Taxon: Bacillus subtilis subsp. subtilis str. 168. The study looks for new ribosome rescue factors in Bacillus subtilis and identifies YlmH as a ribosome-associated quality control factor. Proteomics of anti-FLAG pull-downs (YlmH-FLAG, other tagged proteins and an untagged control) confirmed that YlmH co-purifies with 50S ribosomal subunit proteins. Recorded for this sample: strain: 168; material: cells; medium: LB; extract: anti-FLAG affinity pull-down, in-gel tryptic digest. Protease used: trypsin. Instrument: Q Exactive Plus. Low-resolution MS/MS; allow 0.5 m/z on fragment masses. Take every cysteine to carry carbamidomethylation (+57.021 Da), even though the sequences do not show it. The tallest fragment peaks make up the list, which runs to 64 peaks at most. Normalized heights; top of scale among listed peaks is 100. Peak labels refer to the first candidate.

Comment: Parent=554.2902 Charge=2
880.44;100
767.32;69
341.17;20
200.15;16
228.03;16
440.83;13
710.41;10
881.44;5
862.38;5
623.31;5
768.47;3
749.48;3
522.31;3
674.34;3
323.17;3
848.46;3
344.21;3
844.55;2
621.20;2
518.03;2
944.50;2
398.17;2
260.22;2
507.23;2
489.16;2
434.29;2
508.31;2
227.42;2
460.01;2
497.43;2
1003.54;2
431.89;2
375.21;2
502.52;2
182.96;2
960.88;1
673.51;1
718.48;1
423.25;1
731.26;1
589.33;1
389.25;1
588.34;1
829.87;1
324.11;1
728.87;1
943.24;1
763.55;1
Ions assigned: 522.31: y(4); 623.31: y(5) +T; 710.41: y(6) +S; 767.32: y(7) +G; 880.44: y(8) +I; 440.83: y(8)^2+; 228.03: b(2) +NI; 341.17: b(3) +I; 848.46: b(8); 749.48: y(7)-H2O; 862.38: y(8)-H2O; 323.17: b(3)-H2O; 200.15: a(2); 768.47: y(7) M+1; 881.44: y(8) M+1
Potential peptides:
  NIIGSTM(+15.99)DLK	0.99
Mods: oxidation on M7 | Formula: C46H82N12O17S | Theoretical neutral mass: 1106.5642 Da | Error: +1.5 ppm | Share of listed intensity explained: 84% | Backbone bonds with an ion: 6 of 9 | Protein match: ATP synthase subunit a (atpB, P37813) | Protein positions: 61-70 | Taxon: Bacillus subtilis | Measured neutral mass: 1106.566 Da | Order not shown by the fragments: N1-I2, M7-D8, L9-K10